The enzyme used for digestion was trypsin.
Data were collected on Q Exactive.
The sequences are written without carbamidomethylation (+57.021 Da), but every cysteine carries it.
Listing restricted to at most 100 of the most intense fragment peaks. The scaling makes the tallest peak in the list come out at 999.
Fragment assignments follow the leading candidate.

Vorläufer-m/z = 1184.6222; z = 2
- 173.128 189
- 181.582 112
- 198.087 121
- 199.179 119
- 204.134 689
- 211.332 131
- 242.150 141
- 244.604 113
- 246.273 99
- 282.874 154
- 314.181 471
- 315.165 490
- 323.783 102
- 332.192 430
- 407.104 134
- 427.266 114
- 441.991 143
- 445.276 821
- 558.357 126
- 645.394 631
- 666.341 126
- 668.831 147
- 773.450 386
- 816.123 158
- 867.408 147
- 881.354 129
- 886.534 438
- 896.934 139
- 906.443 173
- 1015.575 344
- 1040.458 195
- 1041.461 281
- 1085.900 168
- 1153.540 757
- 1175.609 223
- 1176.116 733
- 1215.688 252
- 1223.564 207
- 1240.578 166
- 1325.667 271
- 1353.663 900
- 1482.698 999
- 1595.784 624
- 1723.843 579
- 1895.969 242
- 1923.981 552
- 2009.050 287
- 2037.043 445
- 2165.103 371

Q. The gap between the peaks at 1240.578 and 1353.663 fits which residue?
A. The peaks are 113.085 apart, matching leucine or isoleucine (L/I) with residue mass 113.084.

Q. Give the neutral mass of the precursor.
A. The expression (m/z − 1.00728) × 2 evaluates to 2367.230 Da.

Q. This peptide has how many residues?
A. 21 residues long.

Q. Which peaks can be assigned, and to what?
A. 204.134 -> y(2) +GK | 332.192 -> y(3) +Q | 445.276 -> y(4) +L | 558.357 -> y(5) +L | 645.394 -> y(6) +S | 773.450 -> y(7) +Q | 886.534 -> y(8) +L | 1015.575 -> y(9) +E | 1215.688 -> y(11) +SI | 1040.458 -> b(9) | 1153.540 -> b(10) +L | 1240.578 -> b(11) +S | 1353.663 -> b(12) +I | 1482.698 -> b(13) +E | 1595.784 -> b(14) +L | 1723.843 -> b(15) +Q | 2037.043 -> b(18) +SLL | 2165.103 -> b(19) +Q | 314.181 -> y(3)-H2O | 315.165 -> y(3)-NH3 | 427.266 -> y(4)-H2O | 896.934 -> b(16)-H2O++ | 1325.667 -> a(12) | 2009.050 -> a(18) | 1175.609 -> precursor-H2O++ | 242.150 -> internal-LQ

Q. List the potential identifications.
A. [-17.0265]-QALESERNELSIELQSLLQGK (99%)

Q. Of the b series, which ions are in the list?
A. b9, b10, b11, b12, b13, b14, b15, b18 and b19.

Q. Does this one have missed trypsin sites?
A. 1; cleavage was missed after R7.

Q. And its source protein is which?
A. Myosin-9 (MYH9, A0A671YF00), residues 1232 to 1252.

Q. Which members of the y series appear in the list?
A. y2, y3, y4, y5, y6, y7, y8, y9 and y11.